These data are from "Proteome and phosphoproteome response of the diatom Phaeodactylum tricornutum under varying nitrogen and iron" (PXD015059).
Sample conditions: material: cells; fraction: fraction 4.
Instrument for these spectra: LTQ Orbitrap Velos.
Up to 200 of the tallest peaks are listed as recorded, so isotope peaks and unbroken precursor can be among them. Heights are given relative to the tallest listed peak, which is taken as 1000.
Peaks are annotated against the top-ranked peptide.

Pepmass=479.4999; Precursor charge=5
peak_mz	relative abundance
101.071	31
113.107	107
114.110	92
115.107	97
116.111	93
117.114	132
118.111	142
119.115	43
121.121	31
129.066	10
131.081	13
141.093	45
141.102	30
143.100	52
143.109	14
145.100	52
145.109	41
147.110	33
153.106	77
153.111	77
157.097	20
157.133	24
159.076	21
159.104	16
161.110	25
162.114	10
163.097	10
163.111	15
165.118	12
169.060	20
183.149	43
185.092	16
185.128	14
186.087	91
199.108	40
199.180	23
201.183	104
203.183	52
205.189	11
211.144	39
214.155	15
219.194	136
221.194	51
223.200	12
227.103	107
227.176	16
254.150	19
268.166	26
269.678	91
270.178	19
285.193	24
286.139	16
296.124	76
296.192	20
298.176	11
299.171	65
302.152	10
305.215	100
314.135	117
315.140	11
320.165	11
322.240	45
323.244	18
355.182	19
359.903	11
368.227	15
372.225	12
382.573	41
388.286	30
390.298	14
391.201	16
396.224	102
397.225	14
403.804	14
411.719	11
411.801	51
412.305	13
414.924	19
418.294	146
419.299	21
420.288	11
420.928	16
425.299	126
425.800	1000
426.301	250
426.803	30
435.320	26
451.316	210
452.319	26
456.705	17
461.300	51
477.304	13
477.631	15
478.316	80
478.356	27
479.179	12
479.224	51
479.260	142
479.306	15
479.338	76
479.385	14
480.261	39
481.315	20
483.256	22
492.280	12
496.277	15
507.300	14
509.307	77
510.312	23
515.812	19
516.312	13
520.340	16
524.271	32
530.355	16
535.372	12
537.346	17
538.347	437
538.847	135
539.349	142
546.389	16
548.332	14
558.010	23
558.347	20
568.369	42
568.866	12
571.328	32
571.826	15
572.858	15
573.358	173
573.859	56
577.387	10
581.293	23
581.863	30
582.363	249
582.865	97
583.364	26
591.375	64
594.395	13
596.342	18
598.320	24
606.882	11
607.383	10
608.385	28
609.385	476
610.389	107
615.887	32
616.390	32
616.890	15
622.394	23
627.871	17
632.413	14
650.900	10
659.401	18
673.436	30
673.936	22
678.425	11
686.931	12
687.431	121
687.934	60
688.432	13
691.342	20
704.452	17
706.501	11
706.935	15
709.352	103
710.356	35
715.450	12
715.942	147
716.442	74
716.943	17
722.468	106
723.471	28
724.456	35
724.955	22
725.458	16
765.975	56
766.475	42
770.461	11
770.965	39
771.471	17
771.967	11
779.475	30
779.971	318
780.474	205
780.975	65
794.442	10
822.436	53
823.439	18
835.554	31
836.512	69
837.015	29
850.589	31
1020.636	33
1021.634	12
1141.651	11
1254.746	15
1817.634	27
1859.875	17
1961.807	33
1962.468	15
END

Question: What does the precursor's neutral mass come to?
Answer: 2392.463 Da [(m/z − 1.00728) × 5].

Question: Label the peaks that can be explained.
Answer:
101.071: imm. Q
113.107: reporter
114.110: reporter
115.107: reporter
116.111: reporter
117.114: reporter
118.111: reporter
119.115: reporter
121.121: reporter
131.081: int AS-CO
157.097: int SP-CO
157.133: int LA-CO
159.076: int AS
183.149: int PL-CO
185.092: int SP
185.128: int LA
186.087: int GQ
199.108: int PE-CO
199.180: int LL-CO
211.144: int PL
227.103: int PE
227.176: int LL
268.166: int PLG
269.678: y2^2+
270.178: y2^2+ isotope
296.124: int PES-H2O
296.192: y3-H2O^2+
298.176: int SPL
299.171: int LGQ
305.215: cleaved tag
314.135: int PES
315.140: int PES isotope
390.298: a1
396.224: int PLGQ
397.225: int PLGQ isotope
418.294: b1
419.299: b1 isotope
425.800: b2^2+
426.301: b2^2+ isotope
426.803: b2^2+ 2nd isotope
451.316: y1
452.319: y1 isotope
509.307: int PLGQL
510.312: int PLGQL isotope
520.340: y2-H2O
524.271: int PESPL
530.355: int K(+304.21)P
538.347: y2
539.349: y2 isotope
573.358: b5-H2O^2+
573.859: b5-H2O^2+ isotope
581.293: int PESPLG
582.363: b5^2+
582.865: b5^2+ isotope
583.364: b5^2+ 2nd isotope
591.375: y3-H2O
606.882: y9-H2O^2+
607.383: y9-H2O^2+ isotope
609.385: y3
610.389: y3 isotope
615.887: y9^2+
616.390: y9^2+ isotope
616.890: y9^2+ 2nd isotope
622.394: int PLGQLL
659.401: y10^2+
678.425: b7-H2O^2+
687.431: b7^2+
687.934: b7^2+ isotope
688.432: b7^2+ 2nd isotope
704.452: y4-H2O
706.935: b8-H2O^2+
715.942: b8^2+
716.442: b8^2+ isotope
716.943: b8^2+ 2nd isotope
722.468: y4
723.471: y4 isotope
770.965: b9-H2O^2+
771.471: b9-H2O^2+ isotope
771.967: b9-H2O^2+ 2nd isotope
779.971: b9^2+
780.474: b9^2+ isotope
780.975: b9^2+ 2nd isotope
835.554: y5
836.512: b10^2+
837.015: b10^2+ isotope
850.589: b2
1020.636: y7
1021.634: y7 isotope

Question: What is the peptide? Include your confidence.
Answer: (+304.21)-IK(+304.21)PESPLGQLLASK(+304.21)
Match confidence: secure, 99%
Alternative assignments: nothing close

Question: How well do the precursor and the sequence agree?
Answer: Calc. m/z 479.5037, error -7.9 ppm.

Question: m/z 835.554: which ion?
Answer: What appears at m/z 835.554 is y5, namely the last 5 residues (LLASK), charge 1+.

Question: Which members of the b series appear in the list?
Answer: b1, b2, b5, b7, b8, b9 and b10.